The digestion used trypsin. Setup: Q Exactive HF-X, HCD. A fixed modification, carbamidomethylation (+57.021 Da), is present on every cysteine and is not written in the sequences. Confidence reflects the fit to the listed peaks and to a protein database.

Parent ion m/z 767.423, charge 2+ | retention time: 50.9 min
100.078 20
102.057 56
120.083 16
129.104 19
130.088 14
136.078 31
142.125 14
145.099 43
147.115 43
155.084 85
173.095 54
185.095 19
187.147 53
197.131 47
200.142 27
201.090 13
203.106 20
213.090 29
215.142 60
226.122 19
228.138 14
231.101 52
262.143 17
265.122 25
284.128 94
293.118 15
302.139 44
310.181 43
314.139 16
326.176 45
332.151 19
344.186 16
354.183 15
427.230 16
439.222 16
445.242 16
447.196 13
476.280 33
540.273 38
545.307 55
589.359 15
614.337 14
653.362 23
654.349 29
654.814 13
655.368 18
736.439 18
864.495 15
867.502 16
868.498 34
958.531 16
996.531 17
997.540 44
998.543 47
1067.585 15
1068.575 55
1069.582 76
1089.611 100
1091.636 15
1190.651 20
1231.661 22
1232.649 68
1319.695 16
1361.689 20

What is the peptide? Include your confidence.
LTETPQQFITLDK (prob. 0.99)

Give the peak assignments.
102.057 imm(E); 120.083 imm(F); 129.104 y1-H2O; 130.088 y1-NH3; 147.115 y1; 187.147 a2; 197.131 b2-H2O; 215.142 b2; 262.143 y2; 314.139 internal TET-H2O; 326.176 b3-H2O; 332.151 internal TET; 344.186 b3; 354.183 internal PQQ; 427.230 b4-H2O; 445.242 b4; 476.280 y4; 545.307 y9²⁺; 589.359 y5; 614.337 internal PQQFI; 736.439 y6; 864.495 y7; 1089.611 y9; 1190.651 y10; 1319.695 y11
Further peaks fit a co-eluting peptide: ATEYAETLLTEYK/2 at m/z 766.39, with 173.095 b2; 302.139 b3; 310.181 y2; 439.222 y3; 540.273 y4; 653.362 y5